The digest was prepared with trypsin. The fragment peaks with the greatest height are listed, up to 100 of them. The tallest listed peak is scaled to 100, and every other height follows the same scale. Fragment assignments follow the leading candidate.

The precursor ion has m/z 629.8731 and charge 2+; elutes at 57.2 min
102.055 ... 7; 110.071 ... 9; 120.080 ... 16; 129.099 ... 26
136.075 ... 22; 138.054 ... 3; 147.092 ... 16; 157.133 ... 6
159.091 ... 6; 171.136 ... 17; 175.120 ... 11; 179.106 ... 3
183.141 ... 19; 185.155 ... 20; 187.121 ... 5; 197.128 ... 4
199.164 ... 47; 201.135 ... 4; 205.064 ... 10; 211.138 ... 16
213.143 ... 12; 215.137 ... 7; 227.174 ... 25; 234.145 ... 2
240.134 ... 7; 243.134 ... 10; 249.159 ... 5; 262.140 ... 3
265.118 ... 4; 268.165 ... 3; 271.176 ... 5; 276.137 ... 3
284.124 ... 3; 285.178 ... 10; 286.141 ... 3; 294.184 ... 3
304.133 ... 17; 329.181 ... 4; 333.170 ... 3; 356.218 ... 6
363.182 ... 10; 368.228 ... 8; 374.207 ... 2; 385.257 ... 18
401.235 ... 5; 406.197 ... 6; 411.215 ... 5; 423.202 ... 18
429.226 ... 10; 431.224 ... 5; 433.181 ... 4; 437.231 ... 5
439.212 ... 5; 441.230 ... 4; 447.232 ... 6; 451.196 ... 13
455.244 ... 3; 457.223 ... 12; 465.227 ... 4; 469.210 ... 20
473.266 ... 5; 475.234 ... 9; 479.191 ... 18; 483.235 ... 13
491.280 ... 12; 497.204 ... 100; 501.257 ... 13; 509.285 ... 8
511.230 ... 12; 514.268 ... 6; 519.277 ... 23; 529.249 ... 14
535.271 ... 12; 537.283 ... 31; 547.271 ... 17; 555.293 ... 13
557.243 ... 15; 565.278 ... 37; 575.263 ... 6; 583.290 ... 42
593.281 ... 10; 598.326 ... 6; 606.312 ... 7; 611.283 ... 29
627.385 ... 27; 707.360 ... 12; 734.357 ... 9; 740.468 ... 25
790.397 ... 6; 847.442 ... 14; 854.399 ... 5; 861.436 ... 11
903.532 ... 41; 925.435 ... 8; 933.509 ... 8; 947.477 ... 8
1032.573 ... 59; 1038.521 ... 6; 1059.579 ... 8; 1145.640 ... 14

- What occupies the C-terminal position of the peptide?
  Arginine (R)

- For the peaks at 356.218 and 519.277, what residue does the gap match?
  Taking the difference yields 163.059, in agreement with tyrosine (Y), residue mass 163.063.

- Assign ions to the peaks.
  Imm-E	102.055
Imm-Y	136.075
y1	175.120
b2	227.174
y2-17	271.176
b3	356.218
y3-17	368.228
y3	385.257
int. LEY	406.197
b4	519.277
y5	627.385
y6	740.468
y7	903.532
y8	1032.573

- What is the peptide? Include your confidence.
  ILEYIEIPLR
How sure: near certain
Further peaks fit a co-eluting peptide: M[+15.9949]GVPIYGILAM[+15.9949]TATATDK (3+), giving b2 205.064, y2 262.140, b3 304.133, b5 514.268, y5 535.271, y6 606.312, y7 707.360, b7 734.357, b8 847.442, y8 854.399, y9 925.435, y10 1038.521